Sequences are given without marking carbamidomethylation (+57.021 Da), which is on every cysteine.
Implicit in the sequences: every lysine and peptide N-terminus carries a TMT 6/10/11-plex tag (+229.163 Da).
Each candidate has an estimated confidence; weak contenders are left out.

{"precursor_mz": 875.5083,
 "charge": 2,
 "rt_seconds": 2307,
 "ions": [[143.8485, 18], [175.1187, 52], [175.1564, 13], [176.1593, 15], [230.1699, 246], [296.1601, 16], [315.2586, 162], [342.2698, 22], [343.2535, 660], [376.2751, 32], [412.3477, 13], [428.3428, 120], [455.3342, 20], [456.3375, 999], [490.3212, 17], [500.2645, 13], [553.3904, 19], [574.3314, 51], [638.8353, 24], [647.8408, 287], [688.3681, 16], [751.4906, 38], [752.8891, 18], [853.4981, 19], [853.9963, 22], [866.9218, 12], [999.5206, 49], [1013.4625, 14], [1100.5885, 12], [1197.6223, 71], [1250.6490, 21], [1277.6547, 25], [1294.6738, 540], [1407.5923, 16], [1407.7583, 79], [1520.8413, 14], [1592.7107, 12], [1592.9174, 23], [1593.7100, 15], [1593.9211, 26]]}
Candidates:
1. LLPPTPAQEGTGLAR, near certain, 99%
Chemical formula: C75[13C]4H133N20[15N]O23; Precursor error: +1.9 ppm; Intensity explained: 90%; Cleavages seen: 6 of 14; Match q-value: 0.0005; Organism: Oceanidesulfovibrio marinus; Precursor neutral mass: 1749.002 Da; Residues the ladder does not order: P4-T5, P6-E9, G10-A14
Interpreted peaks:
- b(2), 456.3375
- b(1), 343.2535
- y(13), 1294.6738
- y(13)^2, 647.8408
- whole tag, 230.1699
- a(1), 315.2586
- a(2), 428.3428
- y(14), 1407.7583
- y(12), 1197.6223
- y(1), 175.1187
- y(6), 574.3314
- y(10), 999.5206
- b(5), 751.4906
- y(13)-NH3, 1277.6547
- y(13)-H2O^2, 638.8353
- b(3), 553.3904
- int(PPT), 296.1601
- y(10)^2, 500.2645

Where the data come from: Sample species: Oceanidesulfovibrio marinus. Conditions of this sample: run type: fraction series; strain: CS1; material: cells. Protein digestion was performed with trypsin. Run on Q Exactive Plus, fragmented with HCD.